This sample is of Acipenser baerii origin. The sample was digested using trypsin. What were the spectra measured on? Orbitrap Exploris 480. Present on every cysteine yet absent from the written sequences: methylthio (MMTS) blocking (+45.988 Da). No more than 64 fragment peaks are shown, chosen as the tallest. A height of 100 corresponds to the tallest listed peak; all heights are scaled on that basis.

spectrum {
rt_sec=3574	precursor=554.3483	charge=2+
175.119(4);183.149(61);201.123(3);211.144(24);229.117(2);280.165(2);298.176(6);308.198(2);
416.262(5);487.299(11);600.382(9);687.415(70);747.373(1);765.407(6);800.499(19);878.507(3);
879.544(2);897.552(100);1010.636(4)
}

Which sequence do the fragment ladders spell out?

At charge 2+, a precursor m/z of 554.3483 gives a neutral mass of 1106.682 Da.

For the y series, read from the C-terminus and start from water plus a proton (19.018):
y1 175.119: +156.101 = R
y(n) 416.262: +241.143 = a gap, perhaps L/I + Q
y(n) 487.299: +71.037 = A
y(n) 600.382: +113.083 = L/I
y(n) 687.415: +87.033 = S
y(n) 800.499: +113.084 = L/I
y(n) 897.552: +97.053 = P
y(n) 1010.636: +113.084 = L/I
Beyond the last y ion, up to the whole peptide (MH+): 97.05 = P

b series from the N-terminal end, starting value H+ (1.007):
b2 211.144: +210.137 = a gap, perhaps L/I + P
b3 308.198: +97.054 = P

These singly charged ions give only part of the sequence: PLPLSLA[gap 241.143]R. Leu and Ile weigh the same, so both are written L.

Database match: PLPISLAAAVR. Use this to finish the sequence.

The gap of 241.143 is AAV, calculated 241.143.
The peptide's calculated mass is 1106.681 Da.

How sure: 99%
Annotated peaks: {"175.12": "y1", "183.15": "a2", "201.12": "internal IS", "211.14": "b2", "280.17": "internal PIS-18", "298.18": "internal PIS", "308.20": "b3", "416.26": "y4", "487.30": "y5", "600.38": "y6", "687.42": "y7", "800.50": "y8", "879.54": "y9-18", "897.55": "y9", "1010.64": "y10"}